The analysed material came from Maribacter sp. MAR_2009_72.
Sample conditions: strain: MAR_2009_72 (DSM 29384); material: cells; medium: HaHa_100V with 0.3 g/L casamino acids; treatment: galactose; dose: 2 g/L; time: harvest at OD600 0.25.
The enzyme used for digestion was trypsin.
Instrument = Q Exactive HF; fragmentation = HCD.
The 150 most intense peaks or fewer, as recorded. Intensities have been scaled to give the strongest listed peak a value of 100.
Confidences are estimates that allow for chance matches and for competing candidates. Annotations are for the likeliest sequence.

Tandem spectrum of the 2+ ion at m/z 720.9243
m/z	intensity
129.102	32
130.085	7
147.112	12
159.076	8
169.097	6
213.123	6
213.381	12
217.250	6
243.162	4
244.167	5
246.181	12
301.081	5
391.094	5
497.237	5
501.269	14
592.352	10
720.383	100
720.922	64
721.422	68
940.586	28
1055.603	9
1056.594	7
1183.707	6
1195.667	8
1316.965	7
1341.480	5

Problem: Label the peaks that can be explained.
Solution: 147.112 y(1); 246.181 y(2); 940.586 y(8); 1055.603 y(9); 1183.707 y(10); 592.352 y(10)²⁺; 159.076 b(2); 501.269 b(5); 1195.667 b(11); 129.102 y(1)-H2O; 130.085 y(1)-NH3; 720.922 p²⁺; 721.422 p²⁺ M+1

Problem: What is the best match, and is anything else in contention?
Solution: SAVKDPNKELIVK
Confidence in the match: almost certain, 99%
Could also be: n/a

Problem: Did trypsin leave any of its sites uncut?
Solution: 2 skipped, after K4 and K8.

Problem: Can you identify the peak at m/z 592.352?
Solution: It is y(10)²⁺ at m/z 592.352: the last 10 residues (KDPNKELIVK), charge 2+.

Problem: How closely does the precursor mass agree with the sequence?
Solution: Theoretical m/z = 720.9247, thus error = -0.5 ppm.

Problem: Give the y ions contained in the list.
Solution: y1, y2, y8, y9 and y10.